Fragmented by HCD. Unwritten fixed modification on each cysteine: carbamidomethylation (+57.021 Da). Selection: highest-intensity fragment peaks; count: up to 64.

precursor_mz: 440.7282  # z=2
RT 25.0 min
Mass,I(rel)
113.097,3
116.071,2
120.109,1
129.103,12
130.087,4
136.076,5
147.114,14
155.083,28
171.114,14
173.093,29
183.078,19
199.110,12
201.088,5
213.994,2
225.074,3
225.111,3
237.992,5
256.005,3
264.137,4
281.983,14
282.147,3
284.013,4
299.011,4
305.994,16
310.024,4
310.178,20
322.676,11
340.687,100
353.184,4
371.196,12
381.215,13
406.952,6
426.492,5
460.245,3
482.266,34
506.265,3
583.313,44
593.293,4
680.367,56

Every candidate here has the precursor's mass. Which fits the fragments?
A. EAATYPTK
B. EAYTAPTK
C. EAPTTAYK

Choice C, EAPTTAYK. Matched b and y fragment ions: 4 for A, 4 for B and 8 for C.

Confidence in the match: 0.99
Matched peaks: 129.10 (y1-18), 130.09 (y1-17), 136.08 (Imm-Y), 147.11 (y1), 171.11 (internal-PT-28), 173.09 (a2), 183.08 (b2-18), 199.11 (internal-PT), 201.09 (b2), 310.18 (y2), 340.69 (y6^2+), 371.20 (internal-APTT), 381.22 (y3), 482.27 (y4), 583.31 (y5), 680.37 (y6)